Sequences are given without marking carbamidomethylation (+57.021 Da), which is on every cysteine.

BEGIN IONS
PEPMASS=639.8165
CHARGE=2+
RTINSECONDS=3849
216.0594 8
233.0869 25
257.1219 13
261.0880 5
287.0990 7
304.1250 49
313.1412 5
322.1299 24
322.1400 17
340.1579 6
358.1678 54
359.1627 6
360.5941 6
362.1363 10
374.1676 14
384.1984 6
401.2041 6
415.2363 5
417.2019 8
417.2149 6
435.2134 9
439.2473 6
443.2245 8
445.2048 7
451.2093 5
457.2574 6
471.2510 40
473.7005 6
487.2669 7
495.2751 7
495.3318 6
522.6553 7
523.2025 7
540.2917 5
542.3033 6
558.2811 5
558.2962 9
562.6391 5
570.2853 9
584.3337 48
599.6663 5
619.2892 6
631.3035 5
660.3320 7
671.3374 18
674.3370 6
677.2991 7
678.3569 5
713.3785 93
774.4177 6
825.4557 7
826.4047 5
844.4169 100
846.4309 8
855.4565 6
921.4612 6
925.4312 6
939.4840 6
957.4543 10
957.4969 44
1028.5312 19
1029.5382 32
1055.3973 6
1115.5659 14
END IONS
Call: YSALMELLTTH, probability 99%
Modified residues: none | Chemical formula: C57H91N13O18S | Precursor error: -11.0 ppm | Explained intensity: 66% | Bond coverage: 9 of 10 | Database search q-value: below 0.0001 | Observed mass: 1277.618 Da | Specificity: one end was not made by the enzyme | Order taken from the database: T10-H11
Fragment annotation:
233.0869,b(2)-H2O
257.1219,y(2)
261.0880,int. ME
304.1250,b(3)-H2O
322.1400,b(3)
340.1579,y(3)-H2O
358.1678,y(3)
374.1676,int. LME
417.2149,b(4)-H2O
435.2134,b(4)
445.2048,int. ALME
457.2574,int. ELLT
471.2510,y(4)
558.2811,y(10)++
584.3337,y(5)
631.3035,parent-NH3++
677.2991,b(6)-H2O
713.3785,y(6)
826.4047,y(7)-H2O
844.4169,y(7)
921.4612,b(8)
939.4840,y(8)-H2O
957.4969,y(8)
1028.5312,y(9)
1115.5659,y(10)

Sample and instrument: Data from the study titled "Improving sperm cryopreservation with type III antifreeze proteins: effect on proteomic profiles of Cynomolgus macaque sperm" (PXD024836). Recorded for this sample: organism: Macaca fascicularis; material: sperm. Proteins were digested with trypsin. Acquisition instrument: timsTOF Pro.